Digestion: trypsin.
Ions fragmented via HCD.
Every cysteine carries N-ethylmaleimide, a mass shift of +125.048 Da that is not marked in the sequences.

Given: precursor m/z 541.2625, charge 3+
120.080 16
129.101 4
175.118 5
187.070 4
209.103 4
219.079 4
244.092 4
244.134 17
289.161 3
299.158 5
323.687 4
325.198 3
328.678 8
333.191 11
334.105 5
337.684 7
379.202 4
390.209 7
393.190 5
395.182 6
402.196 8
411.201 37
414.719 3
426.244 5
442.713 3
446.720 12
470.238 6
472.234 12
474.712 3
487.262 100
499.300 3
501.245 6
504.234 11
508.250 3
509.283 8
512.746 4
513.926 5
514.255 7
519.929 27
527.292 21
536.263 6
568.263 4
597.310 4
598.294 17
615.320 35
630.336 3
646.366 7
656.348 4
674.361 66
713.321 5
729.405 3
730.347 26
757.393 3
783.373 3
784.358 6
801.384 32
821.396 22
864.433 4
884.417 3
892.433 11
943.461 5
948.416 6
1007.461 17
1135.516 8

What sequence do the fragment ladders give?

The precursor at m/z 541.2625, charge 3+, has a neutral mass of 1620.766 Da.

y series | from C-terminus | start H2O + H+ (19.018):
y1 175.118: +156.100 = R
y2 289.161: +114.043 = N
y3 390.209: +101.048 = T
y4 487.262: +97.053 = P
y5 615.320: +128.058 = Q
y6 730.347: +115.027 = D
y7 801.384: +71.037 = A
y8 948.416: +147.032 = M(+15.99)
MH+ exceeds the last y ion by 673.36, corresponding to a gap that this step does not resolve

b fragments, read from the N-terminus, starting with one proton (1.007):
b? 325.198: +324.191 = a gap that this step does not resolve
b? 426.244: +101.046 = T
b? 527.292: +101.048 = T
b? 674.361: +147.069 = F
b? 821.396: +147.035 = M(+15.99)
b? 892.433: +71.037 = A
b? 1007.461: +115.028 = D
b? 1135.516: +128.055 = Q

So far the sequence reads [324.191]TTFM[+15.9949]ADQPTNR, with masses in place of the unread parts.

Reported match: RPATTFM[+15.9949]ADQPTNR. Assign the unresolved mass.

324.191 = RPA (calculated 324.191)
The peptide's calculated mass is 1620.768 Da.

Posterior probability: 0.99
Peak identities:
175.118 y1
289.161 y2
390.209 y3
487.262 y4
244.134 y4^2
615.320 y5
730.347 y6
801.384 y7
948.416 y8
474.712 y8^2
325.198 b3
426.244 b4
527.292 b5
674.361 b6
337.684 b6^2
821.396 b7
411.201 b7^2
892.433 b8
446.720 b8^2
1007.461 b9
504.234 b9^2
1135.516 b10
568.263 b10^2
470.238 y4-17
597.310 y5-18
598.294 y5-17
299.158 y5-18^2
713.321 y6-17
783.373 y7-18
784.358 y7-17
884.417 y8-64
442.713 y8-64^2
509.283 b5-18
656.348 b6-18
328.678 b6-18^2
757.393 b7-64
402.196 b7-18^2
943.461 b9-64
499.300 a5
646.366 a6
864.433 a8
519.929 parent-64^3
187.070 int AD
219.079 int M[+15.9949]A
244.092 int DQ
334.105 int M[+15.9949]AD
120.080 immonium F